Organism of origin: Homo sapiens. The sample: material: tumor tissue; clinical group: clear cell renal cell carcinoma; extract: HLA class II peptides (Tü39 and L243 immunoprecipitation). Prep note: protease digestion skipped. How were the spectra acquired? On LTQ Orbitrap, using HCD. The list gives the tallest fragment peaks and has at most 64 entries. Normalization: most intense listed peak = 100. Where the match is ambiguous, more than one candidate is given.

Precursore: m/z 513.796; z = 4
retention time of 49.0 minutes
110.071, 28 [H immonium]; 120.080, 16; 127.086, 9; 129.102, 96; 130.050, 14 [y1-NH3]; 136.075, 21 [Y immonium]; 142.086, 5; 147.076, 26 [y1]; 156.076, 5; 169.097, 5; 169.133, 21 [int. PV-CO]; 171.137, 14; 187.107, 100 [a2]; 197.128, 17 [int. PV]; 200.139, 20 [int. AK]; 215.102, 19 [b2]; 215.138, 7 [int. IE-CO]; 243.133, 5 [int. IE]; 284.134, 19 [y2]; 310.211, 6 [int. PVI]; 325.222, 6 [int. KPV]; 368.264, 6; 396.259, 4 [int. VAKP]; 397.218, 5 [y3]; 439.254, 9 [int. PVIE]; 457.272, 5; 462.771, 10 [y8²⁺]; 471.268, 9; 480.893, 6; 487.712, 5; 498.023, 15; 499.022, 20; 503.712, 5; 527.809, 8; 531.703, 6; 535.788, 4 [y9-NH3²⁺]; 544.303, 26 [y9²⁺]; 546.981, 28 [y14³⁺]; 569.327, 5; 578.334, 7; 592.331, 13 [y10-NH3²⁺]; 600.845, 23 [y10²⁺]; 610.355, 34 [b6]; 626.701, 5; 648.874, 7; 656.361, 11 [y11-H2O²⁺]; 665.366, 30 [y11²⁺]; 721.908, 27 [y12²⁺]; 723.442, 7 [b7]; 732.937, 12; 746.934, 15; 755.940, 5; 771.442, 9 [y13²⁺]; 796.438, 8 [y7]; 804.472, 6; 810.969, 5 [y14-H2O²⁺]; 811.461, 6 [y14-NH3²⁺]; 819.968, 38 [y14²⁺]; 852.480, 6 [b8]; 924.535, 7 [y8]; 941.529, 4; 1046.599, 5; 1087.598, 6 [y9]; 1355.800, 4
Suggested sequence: DVAKPVIELYKSRGVLHQ
Estimated confidence: 99%
Elemental formula: C93H154N26O26; Explained intensity: 67%; Bonds covered: 12 of 17; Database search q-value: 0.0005; Protein: Adenylate kinase 4, mitochondrial (AK4, P27144); Protein positions: 176-193; Species: Homo sapiens; Order not fixed by the main ion series: D1-V2, A3-K4, S12-V15